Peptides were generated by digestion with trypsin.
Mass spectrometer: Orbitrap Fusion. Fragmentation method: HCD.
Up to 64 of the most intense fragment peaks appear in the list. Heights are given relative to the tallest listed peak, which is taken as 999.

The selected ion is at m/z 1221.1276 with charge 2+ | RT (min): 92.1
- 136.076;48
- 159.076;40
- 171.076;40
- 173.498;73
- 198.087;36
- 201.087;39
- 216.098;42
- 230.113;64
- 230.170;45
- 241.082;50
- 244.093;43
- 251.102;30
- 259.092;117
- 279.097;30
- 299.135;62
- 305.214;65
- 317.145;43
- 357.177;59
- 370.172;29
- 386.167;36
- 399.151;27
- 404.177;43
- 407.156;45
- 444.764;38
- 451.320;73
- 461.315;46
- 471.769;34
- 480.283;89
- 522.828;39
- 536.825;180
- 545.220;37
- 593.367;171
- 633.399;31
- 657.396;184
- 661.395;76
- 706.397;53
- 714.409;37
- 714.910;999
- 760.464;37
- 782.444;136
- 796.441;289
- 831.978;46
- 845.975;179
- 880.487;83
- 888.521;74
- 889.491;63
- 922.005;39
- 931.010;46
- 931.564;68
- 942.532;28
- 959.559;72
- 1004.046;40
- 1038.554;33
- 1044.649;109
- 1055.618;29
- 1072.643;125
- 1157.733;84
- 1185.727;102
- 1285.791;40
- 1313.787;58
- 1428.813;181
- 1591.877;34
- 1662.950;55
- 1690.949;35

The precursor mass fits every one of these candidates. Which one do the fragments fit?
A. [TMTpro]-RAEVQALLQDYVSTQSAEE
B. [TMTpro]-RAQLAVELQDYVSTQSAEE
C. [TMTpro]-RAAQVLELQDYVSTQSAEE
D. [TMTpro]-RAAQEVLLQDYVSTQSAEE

A
How many b and y ions does each candidate match? 17 for A, 13 for B, 13 for C and 14 for D.

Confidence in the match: 0.99
Assigned peaks: 714.910 b10 2+, 796.441 b11 2+, 657.396 b9 2+, 1428.813 b10, 845.975 b12 2+, 1072.643 b7, 259.092 y2-H2O, 1044.649 a7, 1185.727 b8, 1157.733 a8, 880.487 b13-H2O 2+, 661.395 b3, 888.521 b5, 959.559 b6, 931.564 a6, 305.214 intact tag, 230.113 internal TQ, 889.491 b13 2+, 299.135 internal STQ-H2O, 357.177 internal EVQ, 1313.787 b9, 1662.950 a12, 706.397 b10-NH3 2+, 136.076 imm. Y, 931.010 b14-H2O 2+, 461.315 b1, 407.156 internal QDY, 244.093 internal QD, 317.145 internal STQ, 404.177 internal STQS, 216.098 internal QS, 1004.046 b15 2+, 1285.791 a9, 159.076 internal SA, 201.087 internal AE, 760.464 b4, 545.220 y5-H2O, 198.087 internal QS-H2O, 1690.949 b12, 1591.877 b11, 1038.554 b16-H2O 2+, 633.399 a3, 279.097 internal DY, 251.102 internal DY-CO, 1055.618 b7-NH3, 942.532 b6-NH3